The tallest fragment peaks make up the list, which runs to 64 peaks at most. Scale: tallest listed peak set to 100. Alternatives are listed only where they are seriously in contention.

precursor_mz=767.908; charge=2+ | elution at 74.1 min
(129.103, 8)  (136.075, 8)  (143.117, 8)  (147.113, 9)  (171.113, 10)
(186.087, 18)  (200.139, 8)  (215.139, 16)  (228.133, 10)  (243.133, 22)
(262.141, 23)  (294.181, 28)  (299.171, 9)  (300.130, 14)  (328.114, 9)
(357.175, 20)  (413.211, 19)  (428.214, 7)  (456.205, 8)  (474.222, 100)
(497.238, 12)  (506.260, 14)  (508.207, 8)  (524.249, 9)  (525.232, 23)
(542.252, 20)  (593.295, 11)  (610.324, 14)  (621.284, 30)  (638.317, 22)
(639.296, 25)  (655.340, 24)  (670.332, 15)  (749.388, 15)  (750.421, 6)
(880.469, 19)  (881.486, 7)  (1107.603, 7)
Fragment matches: 129.103 y1-H2O; 147.113 y1; 186.087 int. NA; 200.139 int. NL-CO; 215.139 a2; 228.133 int. NL; 243.133 b2; 262.141 y2; 294.181 int. PPV; 299.171 int. ANL; 300.130 int. NAN; 328.114 int. PDD; 357.175 b3; 413.211 int. NANL; 428.214 b4; 456.205 y4-H2O; 474.222 y4; 506.260 int. PPVPD; 524.249 b5-H2O; 525.232 b5-NH3; 542.252 b5; 621.284 int. PPVPDD; 638.317 b6-NH3; 655.340 b6; 670.332 y6; 749.388 y7-H2O; 750.421 b7-H2O; 880.469 y8; 1107.603 y10
Assignment: IENANLIPPVPDDK
Confidence in the match: 99%
Other possibilities: none
PTMs: none
Elemental formula: C68H111N17O23
Intensity explained: 84%
Bonds covered: 9 of 13
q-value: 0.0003
Source protein: Thrombospondin-1 (Thbs1, A0A0G2JV24)
Protein positions: 61-74
Taxon: Rattus norvegicus
Observed mass: 1533.801 Da

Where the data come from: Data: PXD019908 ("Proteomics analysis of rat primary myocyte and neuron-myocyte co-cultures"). The sample was prepared from Rattus norvegicus. The study asks how sympathetic neurons affect cardiomyocyte network dynamics and conduction, using neonatal rat cardiomyocyte monocultures and sympathetic stellate neuron–cardiomyocyte co-cultures. Label-free proteomics compared co-cultures with myocyte monocultures. Only the co-culture runs are in this set. Recorded for this sample: material: neonatal cardiomyocyte and sympathetic neuron co-culture cells; treatment: co-culture with sympathetic stellate neurons. The peptides result from digestion with trypsin. Acquisition instrument: Q Exactive.